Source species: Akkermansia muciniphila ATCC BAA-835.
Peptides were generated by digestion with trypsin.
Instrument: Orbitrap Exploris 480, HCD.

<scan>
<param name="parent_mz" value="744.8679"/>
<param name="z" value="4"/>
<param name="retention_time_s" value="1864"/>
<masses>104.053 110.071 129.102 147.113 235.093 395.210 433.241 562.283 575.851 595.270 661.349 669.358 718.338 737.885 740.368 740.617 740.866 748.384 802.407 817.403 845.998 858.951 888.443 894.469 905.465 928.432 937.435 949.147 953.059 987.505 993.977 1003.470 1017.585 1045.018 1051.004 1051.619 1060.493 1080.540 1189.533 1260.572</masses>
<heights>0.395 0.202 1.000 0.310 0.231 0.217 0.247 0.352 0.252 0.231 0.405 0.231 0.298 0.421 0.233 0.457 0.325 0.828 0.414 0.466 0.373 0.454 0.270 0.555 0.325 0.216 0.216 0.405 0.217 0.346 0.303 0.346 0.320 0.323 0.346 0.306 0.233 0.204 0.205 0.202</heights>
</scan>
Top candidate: MMERLGVADGEALEHSFLNKSVESAQK (confidence 0.99)
Mods: none
Chemical formula: C126H206N36O43S2
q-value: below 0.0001
Protein: Protein translocase subunit SecA (secA, B2UPV6)
Residues: 751-777
Organism: Akkermansia muciniphila
Observed mass: 2975.442 Da
Peak identities: 129.102 y1-H2O, 748.384 y7, 894.469 y16++, 817.403 b7, 740.617 prec-NH3++++, 858.951 y15++, 737.885 y13++, 802.407 y14++, 661.349 y6, 949.147 y26+++, 104.053 imm. M, 562.283 y5, 1003.470 b9, 987.505 y18++, 1051.004 b19++, 905.465 y25+++, 740.866 prec-NH3++++ 13C, 1045.018 y19++, 147.113 y1, 993.977 b18++, 718.338 b6, 888.443 b8, 433.241 y4, 740.368 prec-H2O++++, 1060.493 b10, 595.270 b11++, 235.093 a2, 669.358 y12++, 928.432 b17-H2O++, 937.435 b17++, 1189.533 b11, 1080.540 y20++, 110.071 imm. H, 1260.572 b12